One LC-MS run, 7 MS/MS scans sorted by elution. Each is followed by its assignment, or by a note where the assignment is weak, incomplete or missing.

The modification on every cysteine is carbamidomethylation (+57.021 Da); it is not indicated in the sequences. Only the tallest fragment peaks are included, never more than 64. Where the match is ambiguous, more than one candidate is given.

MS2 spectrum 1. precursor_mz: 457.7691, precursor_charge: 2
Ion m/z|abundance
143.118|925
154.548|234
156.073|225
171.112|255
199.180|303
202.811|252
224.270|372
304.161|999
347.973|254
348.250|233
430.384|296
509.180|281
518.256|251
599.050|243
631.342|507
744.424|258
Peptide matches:
  AVIIVDER, probability 90%
Modifications: none
Elemental formula: C40H71N11O13
Mass error: +0.4 ppm
Share of listed intensity explained: 54%
Bond coverage: 4 of 7
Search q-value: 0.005
Protein's organism: Periplaneta americana
Peaks accounted for: [(304.161, "y(2)"), (143.118, "a(2)"), (631.342, "y(5)"), (744.424, "y(6)"), (171.112, "b(2)"), (518.256, "y(4)")]

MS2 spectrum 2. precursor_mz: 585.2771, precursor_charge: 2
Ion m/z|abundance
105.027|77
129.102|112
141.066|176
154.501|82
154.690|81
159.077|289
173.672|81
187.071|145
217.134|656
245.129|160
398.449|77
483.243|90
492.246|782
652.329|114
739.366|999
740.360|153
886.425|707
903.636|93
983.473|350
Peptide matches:
  GEPFSVNYEK, probability 90%
Modifications: none
Elemental formula: C53H76N12O18
Mass error: -0.3 ppm
Share of listed intensity explained: 84%
Bond coverage: 4 of 9
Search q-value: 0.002
Peaks accounted for: [(739.366, "y(6)"), (492.246, "y(8)++"), (886.425, "y(7)"), (217.134, "internal PF-CO"), (983.473, "y(8)"), (159.077, "a(2)"), (245.129, "internal PF"), (187.071, "b(2)"), (652.329, "y(5)"), (129.102, "y(1)-H2O"), (483.243, "y(8)-H2O++")]

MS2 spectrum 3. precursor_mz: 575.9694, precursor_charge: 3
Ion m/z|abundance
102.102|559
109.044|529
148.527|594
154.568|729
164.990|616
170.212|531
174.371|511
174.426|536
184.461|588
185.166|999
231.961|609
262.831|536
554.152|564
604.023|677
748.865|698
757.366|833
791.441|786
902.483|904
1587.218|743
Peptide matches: unknown

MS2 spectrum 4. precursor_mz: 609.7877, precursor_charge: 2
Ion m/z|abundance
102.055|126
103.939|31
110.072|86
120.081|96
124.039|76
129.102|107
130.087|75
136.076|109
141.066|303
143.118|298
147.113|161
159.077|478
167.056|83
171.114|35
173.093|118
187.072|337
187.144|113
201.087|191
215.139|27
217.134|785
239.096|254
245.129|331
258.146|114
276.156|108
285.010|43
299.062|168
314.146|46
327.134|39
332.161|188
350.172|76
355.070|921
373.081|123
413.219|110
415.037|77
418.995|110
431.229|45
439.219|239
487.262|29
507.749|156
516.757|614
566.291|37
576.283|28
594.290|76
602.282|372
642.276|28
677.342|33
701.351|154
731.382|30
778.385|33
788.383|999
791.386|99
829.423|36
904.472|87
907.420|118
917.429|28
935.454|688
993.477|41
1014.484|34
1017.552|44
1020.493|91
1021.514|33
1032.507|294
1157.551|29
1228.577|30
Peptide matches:
  GEPFSVYYEK, probability 99%
Modifications: none
Elemental formula: C58H79N11O18
Mass error: +0.3 ppm
Share of listed intensity explained: 62%
Bond coverage: 8 of 9
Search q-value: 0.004
Peaks accounted for: [(788.383, "y(6)"), (217.134, "internal PF-CO"), (935.454, "y(7)"), (516.757, "y(8)++"), (159.077, "a(2)"), (602.282, "y(4)"), (187.072, "b(2)"), (245.129, "internal PF"), (1032.507, "y(8)"), (439.219, "y(3)"), (332.161, "internal PFS"), (147.113, "y(1)"), (507.749, "y(8)-H2O++"), (701.351, "y(5)"), (102.055, "immonium E"), (258.146, "y(2)-H2O"), (136.076, "immonium Y"), (276.156, "y(2)"), (129.102, "y(1)-H2O"), (120.081, "immonium F"), (594.290, "internal PFSVY"), (350.172, "internal SVY"), (130.087, "y(1)-NH3"), (431.229, "internal PFSV"), (327.134, "internal YY")]

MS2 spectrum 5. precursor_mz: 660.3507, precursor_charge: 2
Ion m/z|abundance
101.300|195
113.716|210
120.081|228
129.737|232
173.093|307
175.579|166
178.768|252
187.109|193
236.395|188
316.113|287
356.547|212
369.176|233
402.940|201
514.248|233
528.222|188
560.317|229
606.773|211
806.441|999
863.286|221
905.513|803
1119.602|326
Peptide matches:
  EADVVVNFASLR, probability 75%
Peaks accounted for: [(806.441, "y(7)"), (905.513, "y(8)"), (1119.602, "y(10)"), (173.093, "a(2)"), (316.113, "b(3)"), (514.248, "b(5)"), (560.317, "y(10)++"), (120.081, "immonium F")]

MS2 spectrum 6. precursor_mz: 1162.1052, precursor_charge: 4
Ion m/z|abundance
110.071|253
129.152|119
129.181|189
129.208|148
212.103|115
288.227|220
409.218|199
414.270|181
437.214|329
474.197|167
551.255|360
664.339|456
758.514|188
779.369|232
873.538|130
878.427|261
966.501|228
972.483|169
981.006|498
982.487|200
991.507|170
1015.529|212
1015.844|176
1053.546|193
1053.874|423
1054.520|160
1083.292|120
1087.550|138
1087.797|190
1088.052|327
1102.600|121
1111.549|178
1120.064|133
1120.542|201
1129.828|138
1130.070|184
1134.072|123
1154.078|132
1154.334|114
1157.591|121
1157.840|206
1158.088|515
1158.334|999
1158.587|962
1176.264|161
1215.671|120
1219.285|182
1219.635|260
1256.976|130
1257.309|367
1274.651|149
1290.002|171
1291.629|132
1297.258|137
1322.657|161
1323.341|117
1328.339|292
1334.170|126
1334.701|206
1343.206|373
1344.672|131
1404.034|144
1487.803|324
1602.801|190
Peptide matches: unknown

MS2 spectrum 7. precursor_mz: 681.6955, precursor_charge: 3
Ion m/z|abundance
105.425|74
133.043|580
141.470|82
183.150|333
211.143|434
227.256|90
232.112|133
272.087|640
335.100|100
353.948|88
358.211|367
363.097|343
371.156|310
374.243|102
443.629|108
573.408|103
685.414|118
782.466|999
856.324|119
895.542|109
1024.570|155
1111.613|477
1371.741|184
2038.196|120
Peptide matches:
  SDCVPIFLSEIPLLFHR, probability 90%
Modifications: only the fixed ones
Elemental formula: C95H147N23O25S
Mass error: -0.6 ppm
Share of listed intensity explained: 44%
Bond coverage: 4 of 16
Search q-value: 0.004
Protein's organism: Periplaneta americana
Peaks accounted for: [(782.466, "y(6)"), (133.043, "immonium C(cam)"), (358.211, "internal PIF"), (363.097, "b(3)"), (685.414, "y(5)"), (895.542, "y(7)"), (374.243, "internal IFL"), (335.100, "a(3)")]

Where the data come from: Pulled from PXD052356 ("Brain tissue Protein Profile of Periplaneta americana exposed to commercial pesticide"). The sample is from Periplaneta americana. Recorded for this sample: material: brain tissue; treatment: commercial pesticide (Laxman Rekha). The enzyme used for digestion was trypsin. Instrument and fragmentation method: Q Exactive, HCD.